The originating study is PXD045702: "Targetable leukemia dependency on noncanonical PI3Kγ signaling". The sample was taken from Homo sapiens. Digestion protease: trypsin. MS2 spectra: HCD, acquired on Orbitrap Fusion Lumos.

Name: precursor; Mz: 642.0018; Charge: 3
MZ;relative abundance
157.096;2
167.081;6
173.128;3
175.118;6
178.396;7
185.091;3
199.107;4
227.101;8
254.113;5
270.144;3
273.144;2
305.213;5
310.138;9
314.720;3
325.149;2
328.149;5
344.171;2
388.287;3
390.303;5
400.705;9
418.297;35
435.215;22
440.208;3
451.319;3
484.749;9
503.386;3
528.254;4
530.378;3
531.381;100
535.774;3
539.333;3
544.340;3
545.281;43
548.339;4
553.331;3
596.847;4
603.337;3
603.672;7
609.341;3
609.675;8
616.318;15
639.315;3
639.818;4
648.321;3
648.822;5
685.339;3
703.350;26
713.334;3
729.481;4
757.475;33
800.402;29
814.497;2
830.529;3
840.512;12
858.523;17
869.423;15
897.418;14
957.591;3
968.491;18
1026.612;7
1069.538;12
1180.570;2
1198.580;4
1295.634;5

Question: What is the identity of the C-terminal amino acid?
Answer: Arginine, symbol R.

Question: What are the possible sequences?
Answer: {"(+304.21)-LLPETVS(+79.97)PSAPSWR": "99%"}

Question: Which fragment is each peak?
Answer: {"157.096": "int PS-CO", "167.081": "int PS-H2O", "175.118": "y1", "185.091": "int PS", "199.107": "int PE-CO", "227.101": "int PE", "273.144": "y4 2+", "305.213": "cleaved tag", "310.138": "int PET-H2O", "328.149": "int PET", "344.171": "y2-NH3", "390.303": "a1", "400.705": "y7 2+", "418.297": "b1", "435.215": "y8-H3PO4 2+", "484.749": "y9-H3PO4 2+", "503.386": "a2", "528.254": "y4-NH3", "531.381": "b2", "545.281": "y4", "609.341": "precursor-H3PO4 3+", "616.318": "y5", "648.321": "y12-H3PO4 2+", "685.339": "y6-H2O", "703.350": "y6", "729.481": "a4", "757.475": "b4", "800.402": "y7", "830.529": "a5", "840.512": "b5-H2O", "858.523": "b5", "869.423": "y8-H3PO4", "957.591": "b6", "968.491": "y9-H3PO4", "1026.612": "b7-H3PO4", "1069.538": "y10-H3PO4", "1198.580": "y11-H3PO4", "1295.634": "y12-H3PO4"}

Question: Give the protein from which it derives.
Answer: Chromobox protein homolog 6 (CBX6, O95503), residues 295 to 308.

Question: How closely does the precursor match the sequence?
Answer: Expected m/z 642.0015; deviation +0.4 ppm.